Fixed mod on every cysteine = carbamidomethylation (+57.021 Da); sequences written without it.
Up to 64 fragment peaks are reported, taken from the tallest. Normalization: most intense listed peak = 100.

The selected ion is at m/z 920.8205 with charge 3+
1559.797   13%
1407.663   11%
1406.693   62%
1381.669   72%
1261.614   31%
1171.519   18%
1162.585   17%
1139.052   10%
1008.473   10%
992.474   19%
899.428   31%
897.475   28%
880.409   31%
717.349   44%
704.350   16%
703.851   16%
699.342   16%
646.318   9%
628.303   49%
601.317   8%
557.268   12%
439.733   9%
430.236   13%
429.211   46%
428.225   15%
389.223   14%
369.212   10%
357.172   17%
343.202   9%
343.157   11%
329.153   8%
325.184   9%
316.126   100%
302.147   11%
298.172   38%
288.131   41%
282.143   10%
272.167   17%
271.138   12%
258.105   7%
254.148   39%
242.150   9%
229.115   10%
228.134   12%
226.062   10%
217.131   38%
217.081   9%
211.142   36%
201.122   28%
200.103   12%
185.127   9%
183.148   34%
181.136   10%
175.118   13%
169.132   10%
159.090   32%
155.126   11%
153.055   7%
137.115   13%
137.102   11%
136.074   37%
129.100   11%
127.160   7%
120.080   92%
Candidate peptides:
  AAWVVQELPSLALPLYQYASESAPR as its M+1 isotope (fairly confident, 90%)
Elemental formula: C128H195N31O37
Theoretical neutral mass: 2758.4330 Da
Protein match: 3-oxo-5-alpha-steroid 4-dehydrogenase 1 (SRD5A1, P18405)
Residues: 54-78
Species: Homo sapiens
Neutral mass: 2759.440 Da (M+1 peak)
Residues the ladder does not order: A1-W3, V5-L8, P9-L13, P14-L15, S20-E21
Fragment matches: 1381.669 -> y12 | 628.303 -> y6-H2O | 717.349 -> y7 | 298.172 -> internal LPS | 136.074 -> imm(Y) | 159.090 -> imm(W) | 880.409 -> y8 | 897.475 -> b8 | 1171.519 -> y10 | 357.172 -> internal VQE | 272.167 -> y2 | 699.342 -> y7-H2O | 428.225 -> b4 | 175.118 -> y1 | 430.236 -> y4 | 271.138 -> y5-H2O^2+ | 1008.473 -> y9 | 369.212 -> internal PSLA | 646.318 -> y6 | 343.202 -> y3 | 329.153 -> b3

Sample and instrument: Organism of origin: Homo sapiens. Primary human proximal tubular epithelial cells treated with hormones; lysates mixed with heavy SILAC spike-in standard, digested, fractionated (about 9 fractions per sample), analysed by LC-MS/MS on a Q Exactive. Sample conditions: material: primary proximal tubular epithelial cells; method: SILAC spike-in (heavy reference), Q Exactive. Peptides were fragmented with HCD.